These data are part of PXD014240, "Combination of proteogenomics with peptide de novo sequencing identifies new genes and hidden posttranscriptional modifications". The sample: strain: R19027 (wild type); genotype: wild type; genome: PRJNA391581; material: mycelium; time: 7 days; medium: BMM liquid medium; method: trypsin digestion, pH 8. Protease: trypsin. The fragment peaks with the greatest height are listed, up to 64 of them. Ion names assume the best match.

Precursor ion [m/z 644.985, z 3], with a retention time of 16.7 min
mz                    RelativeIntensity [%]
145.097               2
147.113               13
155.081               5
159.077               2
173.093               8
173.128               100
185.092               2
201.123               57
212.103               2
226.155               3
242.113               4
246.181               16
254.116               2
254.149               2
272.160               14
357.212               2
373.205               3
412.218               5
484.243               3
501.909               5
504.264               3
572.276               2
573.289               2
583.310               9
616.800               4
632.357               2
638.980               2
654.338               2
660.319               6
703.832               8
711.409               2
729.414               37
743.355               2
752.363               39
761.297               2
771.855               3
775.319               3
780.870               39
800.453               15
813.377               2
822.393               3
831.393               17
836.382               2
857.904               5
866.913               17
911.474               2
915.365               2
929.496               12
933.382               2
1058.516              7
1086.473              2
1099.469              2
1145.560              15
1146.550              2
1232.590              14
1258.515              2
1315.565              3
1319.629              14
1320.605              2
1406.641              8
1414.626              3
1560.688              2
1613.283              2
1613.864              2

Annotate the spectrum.
147.113 y1+ +K, 246.181 y2+ +V, 504.264 y4+ +EE, 632.357 y5+ +K, 729.414 y6+ +P, 800.453 y7+ +A, 929.496 y8+ +E, 1058.516 y9+ +E, 1145.560 y10+ +S, 573.289 y10++, 1232.590 y11+ +S, 616.800 y11++, 1319.629 y12+ +S, 660.319 y12++, 1406.641 y13+ +S, 703.832 y13++, 752.363 y14++ +P, 780.870 y15++ +G, 831.393 y16++ +T, 866.913 y17++ +A, 201.123 b2+ +SL, 272.160 b3+ +A, 373.205 b4+ +T, 357.212 y3-H2O+, 711.409 y6-H2O+, 911.474 y8-H2O+, 743.355 y14-H2O++, 771.855 y15-H2O++, 822.393 y16-H2O++, 857.904 y17-H2O++, 254.149 b3-H2O+, 412.218 b5-H2O+, 173.128 a2+, 638.980 prec-H2O+++, 145.097 int AT-CO, 155.081 int GP, 159.077 int TG, 173.093 int AT, 185.092 int PS, 226.155 int PK, 242.113 int GPS, 583.310 int PKEEV

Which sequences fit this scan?
- SLATGPSSSSEEAPKEEVK, confident

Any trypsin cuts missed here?
No cut occurred after K15, so the count is 1.

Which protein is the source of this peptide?
Altered inheritance of mitochondria protein 21 (SMACR_03393, A0A8S8ZTY2), residues 1071 to 1089.

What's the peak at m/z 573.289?
m/z 573.289 is identified as y10++, representing the last 10 residues (SEEAPKEEVK), charge 2+.